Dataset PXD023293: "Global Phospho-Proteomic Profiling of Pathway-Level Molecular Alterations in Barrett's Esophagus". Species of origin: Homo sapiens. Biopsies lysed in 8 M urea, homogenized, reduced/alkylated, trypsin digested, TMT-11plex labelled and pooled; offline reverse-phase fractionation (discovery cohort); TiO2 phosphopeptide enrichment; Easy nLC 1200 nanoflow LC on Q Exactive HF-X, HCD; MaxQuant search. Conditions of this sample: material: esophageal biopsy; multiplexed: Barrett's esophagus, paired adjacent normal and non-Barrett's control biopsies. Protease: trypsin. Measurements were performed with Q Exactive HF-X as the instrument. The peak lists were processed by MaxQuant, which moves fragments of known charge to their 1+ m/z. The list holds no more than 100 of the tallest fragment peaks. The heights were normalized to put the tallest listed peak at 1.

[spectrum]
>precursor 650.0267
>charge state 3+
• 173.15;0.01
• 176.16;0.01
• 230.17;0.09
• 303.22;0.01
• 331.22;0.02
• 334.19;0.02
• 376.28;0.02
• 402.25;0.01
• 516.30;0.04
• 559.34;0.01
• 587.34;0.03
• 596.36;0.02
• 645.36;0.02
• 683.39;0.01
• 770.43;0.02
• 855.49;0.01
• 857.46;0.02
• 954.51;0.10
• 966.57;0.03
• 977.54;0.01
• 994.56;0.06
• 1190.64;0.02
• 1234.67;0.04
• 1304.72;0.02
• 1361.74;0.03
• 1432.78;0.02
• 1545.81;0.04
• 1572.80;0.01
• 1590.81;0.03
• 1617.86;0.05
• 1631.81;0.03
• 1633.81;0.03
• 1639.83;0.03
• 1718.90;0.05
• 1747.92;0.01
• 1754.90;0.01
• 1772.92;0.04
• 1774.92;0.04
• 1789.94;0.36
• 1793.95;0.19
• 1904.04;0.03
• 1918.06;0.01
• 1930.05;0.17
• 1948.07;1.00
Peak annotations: 376.28 = y1 +K(tmt), 596.36 = y3 +GY, 683.39 = y4 +S, 770.43 = y5 +S, 857.46 = y6 +S, 954.51 = y7 +P, 1304.72 = y10 +PPR, 1361.74 = y11 +G, 1432.78 = y12 +A, 1617.86 = y14 +AN, 331.22 = b1 +(tmt)-T, 402.25 = b2 +A, 516.30 = b3 +N, 587.34 = b4 +A, 994.56 = b8, 1572.80 = b14, 1190.64 = y9-NH3, 977.54 = b8-NH3, 303.22 = a1, 559.34 = a4, 966.57 = a8, 1948.07 = prec, 230.17 = cleaved tag
Shortlist:
  (tmt)-TANAGPPRPSSSGYK(tmt) [99%]
PTMs: a TMT 6/10/11-plex tag on the N-terminus and a TMT 6/10/11-plex tag on K15
Precursor error: +0.2 ppm
Matched intensity: 58%
Bonds covered: 11 of 14
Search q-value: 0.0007
Protein: Zinc finger protein 185 (ZNF185, O15231)
Location: 121-135
Precursor neutral mass: 1947.058 Da